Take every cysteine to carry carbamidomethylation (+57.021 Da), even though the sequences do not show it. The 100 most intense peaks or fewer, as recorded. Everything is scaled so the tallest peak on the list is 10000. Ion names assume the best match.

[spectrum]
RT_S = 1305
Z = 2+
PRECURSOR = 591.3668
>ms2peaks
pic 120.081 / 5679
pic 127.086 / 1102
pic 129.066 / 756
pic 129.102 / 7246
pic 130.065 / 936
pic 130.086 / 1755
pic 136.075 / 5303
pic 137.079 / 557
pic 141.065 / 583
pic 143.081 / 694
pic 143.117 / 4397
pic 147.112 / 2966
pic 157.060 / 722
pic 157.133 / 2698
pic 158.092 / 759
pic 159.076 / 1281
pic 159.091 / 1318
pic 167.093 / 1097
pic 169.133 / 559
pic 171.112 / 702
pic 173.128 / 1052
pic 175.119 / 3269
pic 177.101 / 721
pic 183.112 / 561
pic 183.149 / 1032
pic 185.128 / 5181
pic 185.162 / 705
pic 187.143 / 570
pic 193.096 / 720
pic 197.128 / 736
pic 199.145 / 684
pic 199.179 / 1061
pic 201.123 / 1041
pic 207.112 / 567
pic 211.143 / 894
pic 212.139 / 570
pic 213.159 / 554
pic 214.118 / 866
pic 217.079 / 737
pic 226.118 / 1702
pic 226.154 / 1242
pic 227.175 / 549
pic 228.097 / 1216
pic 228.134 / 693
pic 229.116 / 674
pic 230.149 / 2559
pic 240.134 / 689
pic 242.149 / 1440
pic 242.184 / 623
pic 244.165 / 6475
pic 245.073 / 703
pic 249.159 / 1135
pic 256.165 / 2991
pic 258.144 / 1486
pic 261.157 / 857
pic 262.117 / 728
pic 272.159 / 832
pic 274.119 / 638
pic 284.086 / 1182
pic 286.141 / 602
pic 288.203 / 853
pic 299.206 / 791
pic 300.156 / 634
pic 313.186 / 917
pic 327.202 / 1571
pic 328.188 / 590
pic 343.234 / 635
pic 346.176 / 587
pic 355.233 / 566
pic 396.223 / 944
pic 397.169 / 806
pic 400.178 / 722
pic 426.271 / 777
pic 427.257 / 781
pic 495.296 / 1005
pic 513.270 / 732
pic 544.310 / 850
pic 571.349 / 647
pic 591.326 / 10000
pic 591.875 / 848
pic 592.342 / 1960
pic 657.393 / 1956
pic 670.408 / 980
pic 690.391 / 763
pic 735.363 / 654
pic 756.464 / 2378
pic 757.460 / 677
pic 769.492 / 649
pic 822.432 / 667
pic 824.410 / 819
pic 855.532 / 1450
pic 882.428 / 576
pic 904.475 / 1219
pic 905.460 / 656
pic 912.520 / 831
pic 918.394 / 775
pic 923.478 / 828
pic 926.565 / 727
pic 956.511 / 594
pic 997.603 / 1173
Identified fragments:
147.112  y1 +K
244.165  y2 +P
343.234  y3 +V
544.310  y5 +NS
657.393  y6 +I
756.464  y7 +V
855.532  y8 +V
926.565  y9 +A
997.603  y10 +A
185.128  b2 +LA
256.165  b3 +A
327.202  b4 +A
426.271  b5 +V
129.102  y1-H2O
130.086  y1-NH3
226.154  y2-H2O
157.133  a2
299.206  a4
214.118  AAA internal
242.149  AAV internal
313.186  AAAV internal
Proposed peptides: {"LAAAVVINSVPK": "confident, 99%"}
PTMs: none
Molecular formula: C54H96N14O15
Calculated monoisotopic mass: 1180.7180 Da
Mass error: +0.9 ppm
Observed mass: 1180.719 Da
Order not fixed by the main ion series: L1-A2, N8-S9

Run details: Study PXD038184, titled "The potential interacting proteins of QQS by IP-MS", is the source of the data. This one is from Arabidopsis thaliana. Sample details: material: anthers; time: flower stage 12-15; extract: immunoprecipitate. Digest: trypsin. Mass spectrometer: LTQ. Fragmentation method: HCD.